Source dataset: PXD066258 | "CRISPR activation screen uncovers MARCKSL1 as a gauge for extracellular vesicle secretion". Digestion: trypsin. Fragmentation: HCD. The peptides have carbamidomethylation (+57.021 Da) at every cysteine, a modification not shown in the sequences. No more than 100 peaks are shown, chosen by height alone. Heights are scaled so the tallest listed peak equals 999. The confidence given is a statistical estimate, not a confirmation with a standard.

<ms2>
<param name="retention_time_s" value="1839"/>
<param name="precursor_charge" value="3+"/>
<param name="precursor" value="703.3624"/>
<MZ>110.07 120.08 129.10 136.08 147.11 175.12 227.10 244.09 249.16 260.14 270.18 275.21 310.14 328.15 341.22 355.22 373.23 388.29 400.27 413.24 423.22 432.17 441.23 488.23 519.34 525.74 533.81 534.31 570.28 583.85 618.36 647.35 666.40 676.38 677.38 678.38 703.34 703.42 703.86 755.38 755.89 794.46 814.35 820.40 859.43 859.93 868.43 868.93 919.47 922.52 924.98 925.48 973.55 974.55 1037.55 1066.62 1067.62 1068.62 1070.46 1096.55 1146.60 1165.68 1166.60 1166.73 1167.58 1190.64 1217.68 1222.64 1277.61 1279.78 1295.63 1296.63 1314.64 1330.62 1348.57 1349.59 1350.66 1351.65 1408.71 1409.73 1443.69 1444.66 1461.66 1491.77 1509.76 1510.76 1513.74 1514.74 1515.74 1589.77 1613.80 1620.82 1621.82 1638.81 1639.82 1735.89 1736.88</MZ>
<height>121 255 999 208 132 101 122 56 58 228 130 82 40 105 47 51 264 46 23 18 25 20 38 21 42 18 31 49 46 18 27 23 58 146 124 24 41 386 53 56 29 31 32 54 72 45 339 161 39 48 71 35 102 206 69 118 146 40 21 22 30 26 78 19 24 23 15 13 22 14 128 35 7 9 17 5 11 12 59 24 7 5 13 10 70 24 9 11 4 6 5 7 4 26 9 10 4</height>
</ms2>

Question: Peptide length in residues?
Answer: It contains 17 residues.

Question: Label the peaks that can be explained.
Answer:
147.11  y1
275.21  y2
388.29  y3
519.34  y4
666.40  y5
794.46  y6
922.52  y7
1037.55  y8
1295.63  y10
1408.71  y11
1509.76  y12
755.38  y12^2
1638.81  y13
868.43  y14^2
924.98  y15^2
260.14  b2
373.23  b3
129.10  y1-18
1277.61  y10-18
859.43  y14-18^2
355.22  b3-18
310.14  int. PET-18
328.15  int. PET
441.23  int. IPET
570.28  int. PETLE
120.08  Imm-F
755.89  y12^2+i
859.93  y14-18^2+i
868.93  y14^2+i
925.48  y15^2+i
1296.63  y10+i
1409.73  y11+i
1510.76  y12+i
1639.82  y13+i

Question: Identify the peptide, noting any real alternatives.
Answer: MKIPETLEEDQQFMLKK - 0.99

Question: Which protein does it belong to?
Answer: Translocation protein SEC63 homolog (SEC63, Q9UGP8), residues 312 to 328.

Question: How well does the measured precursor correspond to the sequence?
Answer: The error is -1.9 ppm relative to the theoretical m/z of 703.3637.